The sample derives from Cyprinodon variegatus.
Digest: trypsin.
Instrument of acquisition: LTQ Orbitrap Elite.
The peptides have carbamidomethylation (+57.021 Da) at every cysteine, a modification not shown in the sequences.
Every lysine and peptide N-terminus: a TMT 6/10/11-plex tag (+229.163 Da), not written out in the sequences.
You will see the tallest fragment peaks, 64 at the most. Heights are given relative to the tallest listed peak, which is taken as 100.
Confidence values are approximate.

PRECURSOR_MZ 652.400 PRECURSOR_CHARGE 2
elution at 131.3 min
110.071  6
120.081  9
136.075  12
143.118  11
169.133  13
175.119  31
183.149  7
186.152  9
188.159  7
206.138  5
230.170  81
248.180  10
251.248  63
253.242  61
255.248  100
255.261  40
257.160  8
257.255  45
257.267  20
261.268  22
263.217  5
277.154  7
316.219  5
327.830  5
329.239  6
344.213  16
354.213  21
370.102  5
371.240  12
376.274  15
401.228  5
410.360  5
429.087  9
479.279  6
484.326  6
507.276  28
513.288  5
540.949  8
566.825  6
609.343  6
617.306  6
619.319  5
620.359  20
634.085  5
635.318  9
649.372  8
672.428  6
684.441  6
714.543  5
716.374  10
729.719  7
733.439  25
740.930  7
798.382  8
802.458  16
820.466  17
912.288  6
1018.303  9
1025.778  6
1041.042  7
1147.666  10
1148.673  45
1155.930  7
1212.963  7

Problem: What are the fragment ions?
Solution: {"intact tag": 230.170, "y1": 175.119, "b2": 507.276, "b4": 733.439, "y3-NH3": 354.213, "b3": 620.359, "b5-H2O": 802.458, "b1": 344.213, "y3": 371.240, "imm Y": 136.075, "y2-NH3": 257.160, "y6": 684.441, "a2": 479.279, "y4": 484.326, "a1": 316.219}

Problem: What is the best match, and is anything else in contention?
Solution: NYLLSLPVR
Estimated confidence: almost certain, 99%
Next best: none

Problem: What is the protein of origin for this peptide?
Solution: mitogen-activated protein kinase (A0A3Q2D9I5), residues 253 to 261.

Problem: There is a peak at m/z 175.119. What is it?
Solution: The peak at m/z 175.119 is y1: the last residue (R), charge 1+.